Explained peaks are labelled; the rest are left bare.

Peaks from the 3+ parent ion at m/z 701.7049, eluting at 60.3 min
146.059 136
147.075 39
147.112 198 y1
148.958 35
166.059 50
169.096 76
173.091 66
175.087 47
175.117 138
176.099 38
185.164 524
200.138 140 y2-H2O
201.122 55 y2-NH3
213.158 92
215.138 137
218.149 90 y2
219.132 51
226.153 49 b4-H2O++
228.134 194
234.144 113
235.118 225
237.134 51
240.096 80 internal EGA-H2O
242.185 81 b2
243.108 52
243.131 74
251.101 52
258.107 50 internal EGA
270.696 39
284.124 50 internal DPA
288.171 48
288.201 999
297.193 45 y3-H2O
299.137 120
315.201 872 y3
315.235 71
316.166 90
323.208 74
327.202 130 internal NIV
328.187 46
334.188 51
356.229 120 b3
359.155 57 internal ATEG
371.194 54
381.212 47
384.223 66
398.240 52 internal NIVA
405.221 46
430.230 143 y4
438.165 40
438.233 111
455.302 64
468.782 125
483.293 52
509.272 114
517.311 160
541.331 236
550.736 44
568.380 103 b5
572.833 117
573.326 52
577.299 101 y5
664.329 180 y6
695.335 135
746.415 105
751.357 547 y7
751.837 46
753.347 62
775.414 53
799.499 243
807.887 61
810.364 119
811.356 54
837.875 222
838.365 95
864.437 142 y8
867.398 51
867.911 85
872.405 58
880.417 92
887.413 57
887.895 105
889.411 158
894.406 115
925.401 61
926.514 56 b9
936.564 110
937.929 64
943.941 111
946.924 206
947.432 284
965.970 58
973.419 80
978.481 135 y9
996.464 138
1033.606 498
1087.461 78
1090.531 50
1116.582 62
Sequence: IKNIVATEGAQNLSSFDPAK
Match probability: 0.99
Modifications: none; Chemical formula: C92H151N25O31; Theoretical neutral mass: 2102.1008 Da; Precursor error: -3.8 ppm; Intensity explained: 28%; Organism: Nitrospira moscoviensis; Observed mass: 2102.093 Da; Residues whose order the peaks leave open: I1-K2, I4-V5, A6-G9, A10-Q11

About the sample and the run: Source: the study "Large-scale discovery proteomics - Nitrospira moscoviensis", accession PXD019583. Organism: Nitrospira moscoviensis. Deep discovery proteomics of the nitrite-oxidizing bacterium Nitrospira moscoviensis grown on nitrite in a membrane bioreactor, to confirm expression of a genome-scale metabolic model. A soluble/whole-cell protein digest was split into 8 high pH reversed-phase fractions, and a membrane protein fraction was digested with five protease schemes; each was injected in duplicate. Sample conditions: run type: fraction series; strain: M-1; genome: NZ_CP011801.1; material: cells; medium: NOB mineral salts medium with nitrite; setting: membrane bioreactor, steady state; extract: soluble protein fraction, high pH reversed-phase fractionated; fraction: high pH fraction 5. Digested with trypsin. The instrument was Q Exactive.